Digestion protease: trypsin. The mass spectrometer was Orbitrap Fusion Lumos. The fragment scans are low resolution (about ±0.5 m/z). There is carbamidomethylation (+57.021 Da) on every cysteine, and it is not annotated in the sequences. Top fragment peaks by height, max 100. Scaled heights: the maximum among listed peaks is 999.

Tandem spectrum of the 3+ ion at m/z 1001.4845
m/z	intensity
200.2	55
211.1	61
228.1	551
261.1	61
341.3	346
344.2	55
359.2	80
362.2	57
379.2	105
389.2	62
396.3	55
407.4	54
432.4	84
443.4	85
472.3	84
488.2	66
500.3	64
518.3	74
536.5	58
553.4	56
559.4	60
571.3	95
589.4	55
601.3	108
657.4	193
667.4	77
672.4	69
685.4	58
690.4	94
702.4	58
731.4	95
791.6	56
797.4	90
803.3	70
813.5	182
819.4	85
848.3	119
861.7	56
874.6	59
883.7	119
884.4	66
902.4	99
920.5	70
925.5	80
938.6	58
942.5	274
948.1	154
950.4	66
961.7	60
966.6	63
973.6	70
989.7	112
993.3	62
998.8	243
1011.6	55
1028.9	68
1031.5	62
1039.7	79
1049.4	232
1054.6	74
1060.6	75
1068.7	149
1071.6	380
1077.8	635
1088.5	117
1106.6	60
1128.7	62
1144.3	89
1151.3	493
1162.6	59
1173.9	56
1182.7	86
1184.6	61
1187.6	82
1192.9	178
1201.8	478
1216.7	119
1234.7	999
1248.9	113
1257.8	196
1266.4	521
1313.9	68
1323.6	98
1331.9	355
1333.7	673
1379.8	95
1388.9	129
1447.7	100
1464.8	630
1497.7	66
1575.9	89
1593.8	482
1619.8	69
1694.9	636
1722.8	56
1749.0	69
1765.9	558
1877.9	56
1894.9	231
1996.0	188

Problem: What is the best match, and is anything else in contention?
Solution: LNLMETFGTTEATEMVYEERPQWVK
Certainty: 99%

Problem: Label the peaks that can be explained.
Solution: 1234.7 (y9), 1333.7 (y10), 1694.9 (y13), 1077.8 (y18^2), 1464.8 (y11), 1765.9 (y14), 228.1 (b2), 1266.4 (y21^2), 1151.3 (y19^2), 1593.8 (y12), 1201.8 (y20^2), 1071.6 (y8), 1331.9 (y22^2), 341.3 (b3), 942.5 (y7), 998.8 (y16^2), 1049.4 (y17^2), 1894.9 (y15), 657.4 (y5), 1996.0 (y16), 813.5 (y6), 948.1 (y15^2), 1068.7 (y18-H2O^2), 1216.7 (y9-H2O), 883.7 (y14^2), 848.3 (y13^2), 989.7 (y16-H2O^2), 601.3 (b5), 1447.7 (y11-NH3), 797.4 (y12^2), 472.3 (b4), 432.4 (y3), 667.4 (y10^2), 1054.6 (y8-NH3), 1749.0 (y14-NH3), 966.6 (b17^2), 211.1 (b2-NH3), 874.6 (y14-H2O^2), 702.4 (b6), 685.4 (b6-NH3), 536.5 (y8^2), 1877.9 (y15-NH3), 1173.9 (b20^2), 200.2 (a2), 407.4 (y6^2)

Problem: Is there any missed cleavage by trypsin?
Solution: Missed cleavages: none.

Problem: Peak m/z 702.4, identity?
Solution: m/z 702.4 is assigned as b6, that is, the first 6 residues (LNLMET), charge 1+.

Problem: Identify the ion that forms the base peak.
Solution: What appears at m/z 1234.7 is y9, namely the last 9 residues (YEERPQWVK), charge 1+.

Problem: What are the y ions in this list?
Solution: y3, y5, y6, y7, y8, y9, y10, y11, y12, y13, y14, y15, y16, y17, y18, y19, y20, y21 and y22.